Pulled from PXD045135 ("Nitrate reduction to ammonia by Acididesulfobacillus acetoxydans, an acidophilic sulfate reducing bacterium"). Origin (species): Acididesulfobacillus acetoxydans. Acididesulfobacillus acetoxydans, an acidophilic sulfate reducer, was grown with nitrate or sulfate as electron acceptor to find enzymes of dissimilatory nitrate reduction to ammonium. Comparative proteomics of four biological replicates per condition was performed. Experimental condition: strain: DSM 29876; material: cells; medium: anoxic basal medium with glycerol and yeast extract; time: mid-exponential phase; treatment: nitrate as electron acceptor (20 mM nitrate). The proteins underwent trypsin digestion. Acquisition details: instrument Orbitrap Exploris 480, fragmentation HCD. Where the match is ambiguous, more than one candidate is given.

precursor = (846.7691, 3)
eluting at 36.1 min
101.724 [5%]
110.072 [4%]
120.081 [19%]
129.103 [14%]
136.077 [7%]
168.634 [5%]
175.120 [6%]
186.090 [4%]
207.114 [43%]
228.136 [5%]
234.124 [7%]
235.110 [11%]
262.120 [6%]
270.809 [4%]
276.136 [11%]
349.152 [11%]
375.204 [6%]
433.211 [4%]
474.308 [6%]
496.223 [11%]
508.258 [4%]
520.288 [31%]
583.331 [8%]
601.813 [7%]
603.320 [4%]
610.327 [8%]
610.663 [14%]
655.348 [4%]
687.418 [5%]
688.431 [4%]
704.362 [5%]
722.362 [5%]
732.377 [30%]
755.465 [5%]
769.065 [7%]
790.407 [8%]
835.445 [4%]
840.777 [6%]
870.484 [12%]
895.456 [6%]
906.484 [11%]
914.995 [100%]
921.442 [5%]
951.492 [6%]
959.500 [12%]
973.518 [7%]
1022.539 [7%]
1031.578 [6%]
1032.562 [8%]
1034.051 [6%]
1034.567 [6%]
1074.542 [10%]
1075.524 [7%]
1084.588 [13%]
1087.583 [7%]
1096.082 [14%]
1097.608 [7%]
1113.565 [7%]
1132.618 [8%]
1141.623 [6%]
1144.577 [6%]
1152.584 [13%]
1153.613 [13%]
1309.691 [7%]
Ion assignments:
y1 175.120
y4 520.288
y6 732.377
y8 959.500
y9 1074.542
y10++ 601.813
y15++ 914.995
y19++ 1152.584
b2 235.110
b3 349.152
b4 496.223
b13++ 790.407
y15-NH3++ 906.484
b15-NH3++ 895.456
a2 207.114
parent-H2O+++ 840.777
int IN 228.136
int FN-CO 234.124
int FN 262.120
int FNFV 508.258
int PRPYIK 755.465
immonium F 120.081
immonium Y 136.077
Candidate sequences:
- SFNFVDPRPYIKDINPDFPTR	almost certain, 99%
PTMs: none
Formula: C118H172N30O33
Theoretical neutral mass: 2537.2703 Da
Precursor error: +6.0 ppm
Bonds covered: 10 of 20
Source protein: Hdr-like menaquinol oxidoreductase iron-sulfur subunit 1 (DEACI_0675, A0A8S0XAK9)
Taxon: Acididesulfobacillus acetoxydans
Observed mass: 2537.285 Da